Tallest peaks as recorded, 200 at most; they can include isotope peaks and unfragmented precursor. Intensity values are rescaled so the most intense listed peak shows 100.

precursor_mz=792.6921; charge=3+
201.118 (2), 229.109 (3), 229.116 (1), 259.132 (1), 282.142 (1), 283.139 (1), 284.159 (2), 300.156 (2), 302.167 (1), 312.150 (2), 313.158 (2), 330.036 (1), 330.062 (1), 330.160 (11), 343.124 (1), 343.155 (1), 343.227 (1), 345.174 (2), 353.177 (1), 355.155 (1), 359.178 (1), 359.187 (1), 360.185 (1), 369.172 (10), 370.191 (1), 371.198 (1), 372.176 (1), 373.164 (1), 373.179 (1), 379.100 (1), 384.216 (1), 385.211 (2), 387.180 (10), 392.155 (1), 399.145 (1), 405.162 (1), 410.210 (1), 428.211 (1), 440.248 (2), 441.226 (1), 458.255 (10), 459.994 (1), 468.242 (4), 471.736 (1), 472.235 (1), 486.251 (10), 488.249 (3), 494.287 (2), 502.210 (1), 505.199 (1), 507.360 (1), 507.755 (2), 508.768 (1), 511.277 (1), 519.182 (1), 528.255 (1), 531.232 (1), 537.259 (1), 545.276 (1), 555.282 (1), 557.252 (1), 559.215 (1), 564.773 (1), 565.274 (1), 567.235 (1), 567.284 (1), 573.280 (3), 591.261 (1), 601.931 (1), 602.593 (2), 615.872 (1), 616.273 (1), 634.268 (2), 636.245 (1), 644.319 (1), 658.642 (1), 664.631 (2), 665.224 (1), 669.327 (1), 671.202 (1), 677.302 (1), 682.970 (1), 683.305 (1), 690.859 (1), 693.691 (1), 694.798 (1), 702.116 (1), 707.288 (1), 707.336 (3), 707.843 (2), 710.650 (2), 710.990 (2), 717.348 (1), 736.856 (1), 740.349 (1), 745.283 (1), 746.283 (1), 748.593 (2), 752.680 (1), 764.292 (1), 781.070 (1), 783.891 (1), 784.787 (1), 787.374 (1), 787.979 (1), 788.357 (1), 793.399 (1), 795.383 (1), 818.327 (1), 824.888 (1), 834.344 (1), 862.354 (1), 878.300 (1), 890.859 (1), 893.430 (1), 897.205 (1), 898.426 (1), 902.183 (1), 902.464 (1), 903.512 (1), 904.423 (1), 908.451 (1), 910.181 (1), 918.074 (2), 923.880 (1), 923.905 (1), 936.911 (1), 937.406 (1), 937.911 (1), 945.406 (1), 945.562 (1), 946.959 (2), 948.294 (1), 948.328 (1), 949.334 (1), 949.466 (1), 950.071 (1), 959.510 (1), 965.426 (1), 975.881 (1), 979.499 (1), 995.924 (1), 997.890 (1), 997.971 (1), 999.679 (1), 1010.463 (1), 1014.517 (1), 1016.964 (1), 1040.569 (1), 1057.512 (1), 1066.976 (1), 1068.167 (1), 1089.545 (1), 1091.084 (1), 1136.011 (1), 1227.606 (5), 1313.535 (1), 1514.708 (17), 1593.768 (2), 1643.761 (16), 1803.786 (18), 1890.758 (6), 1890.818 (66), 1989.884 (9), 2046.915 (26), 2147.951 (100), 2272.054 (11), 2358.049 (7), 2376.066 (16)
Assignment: DITGVSC(cam)ETGEVDASVFDRYR
Assignment confidence: 99%
Alternative assignments: none
Monoisotopic mass: 2375.0700 Da | Mass error: -6.5 ppm | Intensity explained: 69% | Cleavages seen: 12 of 20 | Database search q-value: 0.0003 | Order not fixed by the main ion series: D1-I2, G10-E11, D13-A14, S15-D18, R19-R21
Fragment assignments: 494.29: y3, 471.74: y7++, 564.77: y9++, 1227.61: y10, 707.34: y12++, 1514.71: y13, 1643.76: y14, 1803.79: y15, 1890.82: y16, 1989.88: y17, 2046.92: y18, 682.97: y18+++, 2147.95: y19, 229.12: b2, 330.16: b3, 387.18: b4, 486.25: b5, 573.28: b6, 862.35: b8, 936.91: y16-H2O++, 937.41: y16-NH3++, 312.15: b3-H2O, 369.17: b4-H2O, 468.24: b5-H2O, 555.28: b6-H2O, 945.41: b9-H2O, 302.17: a3, 359.19: a4, 458.26: a5, 2376.07: precursor, 345.17: int. TGVS, 472.24: y7++ 13C, 565.27: y9++ 13C, 683.31: y18+++ 13C, 707.84: y12++ 13C, 937.91: y16-NH3++ 13C

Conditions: The enzyme used for digestion was trypsin.